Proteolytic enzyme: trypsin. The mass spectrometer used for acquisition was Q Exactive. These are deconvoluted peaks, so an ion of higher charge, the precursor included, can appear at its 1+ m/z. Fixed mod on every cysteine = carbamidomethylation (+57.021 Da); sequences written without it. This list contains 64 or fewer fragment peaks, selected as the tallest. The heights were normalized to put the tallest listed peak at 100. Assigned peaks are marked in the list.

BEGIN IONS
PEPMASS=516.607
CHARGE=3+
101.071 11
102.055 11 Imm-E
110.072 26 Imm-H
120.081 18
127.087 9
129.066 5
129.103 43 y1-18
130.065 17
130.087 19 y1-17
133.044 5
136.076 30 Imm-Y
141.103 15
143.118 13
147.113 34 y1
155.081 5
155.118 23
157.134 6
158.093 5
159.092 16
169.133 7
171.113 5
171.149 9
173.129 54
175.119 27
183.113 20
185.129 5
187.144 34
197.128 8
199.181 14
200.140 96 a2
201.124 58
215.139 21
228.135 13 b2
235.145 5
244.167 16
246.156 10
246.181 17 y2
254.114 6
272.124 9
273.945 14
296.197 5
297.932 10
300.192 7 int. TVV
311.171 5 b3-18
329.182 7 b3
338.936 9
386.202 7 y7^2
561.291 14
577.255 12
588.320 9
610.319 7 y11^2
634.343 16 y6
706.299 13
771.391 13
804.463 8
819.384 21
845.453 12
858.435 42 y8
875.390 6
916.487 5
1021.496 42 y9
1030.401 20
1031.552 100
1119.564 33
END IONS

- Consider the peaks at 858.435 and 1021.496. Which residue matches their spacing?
  Observed difference: 163.061. Matching residue: tyrosine (Y). Residue mass: 163.063.

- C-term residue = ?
  Lysine, K.

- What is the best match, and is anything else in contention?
  NITVVYSHATSEVK
Chance of being right: 99%
Not ruled out: none

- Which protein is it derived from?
  40S ribosomal protein S27, putative (Tb11.01.1475, Q383V7), residues 43 to 56.